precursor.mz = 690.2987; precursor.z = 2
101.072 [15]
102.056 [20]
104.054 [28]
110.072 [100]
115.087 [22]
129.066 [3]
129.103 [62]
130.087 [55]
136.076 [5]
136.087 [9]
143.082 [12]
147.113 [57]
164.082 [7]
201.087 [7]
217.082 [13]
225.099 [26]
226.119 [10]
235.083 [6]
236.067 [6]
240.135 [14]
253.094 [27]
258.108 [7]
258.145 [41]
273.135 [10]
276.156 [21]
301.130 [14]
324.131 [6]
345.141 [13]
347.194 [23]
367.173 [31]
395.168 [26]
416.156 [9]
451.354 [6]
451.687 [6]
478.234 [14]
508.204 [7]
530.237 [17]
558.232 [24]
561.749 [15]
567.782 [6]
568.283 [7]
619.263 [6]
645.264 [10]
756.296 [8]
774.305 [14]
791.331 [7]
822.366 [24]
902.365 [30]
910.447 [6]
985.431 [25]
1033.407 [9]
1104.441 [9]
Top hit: AADHYSEQMAEK 0.99
Molecular formula: C57H86N16O22S
Calculated monoisotopic mass: 1378.5823 Da
Precursor error: +0.4 ppm
Matched intensity: 91%
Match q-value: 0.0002
Precursor neutral mass: 1378.583 Da
Ion assignments:
mz,ion
101.072,Q immonium
102.056,E immonium
104.054,M immonium
110.072,H immonium
115.087,a2
129.103,y1-H2O
130.087,y1-NH3
136.076,Y immonium
143.082,b2
147.113,y1
201.087,AE internal
217.082,SE internal
225.099,DH-CO internal
253.094,DH internal
258.108,b3
258.145,y2-H2O
273.135,HY-CO internal
276.156,y2
301.130,HY internal
324.131,ADH internal
345.141,SEQ internal
347.194,y3
367.173,a4
395.168,b4
416.156,DHY internal
451.687,b8^2+
478.234,y4
508.204,b9-H2O^2+
530.237,a5
558.232,b5
561.749,y9^2+
619.263,y10^2+
645.264,b6
756.296,b7-H2O
774.305,b7
822.366,y7
902.365,b8
985.431,y8
1033.407,b9
1104.441,b10

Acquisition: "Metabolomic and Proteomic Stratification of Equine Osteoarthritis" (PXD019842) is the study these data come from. Source species: Equus caballus. Conditions of this sample: material: synovial fluid; extract: ProteoMiner depleted. enzyme=trypsin. Instrument: Q Exactive.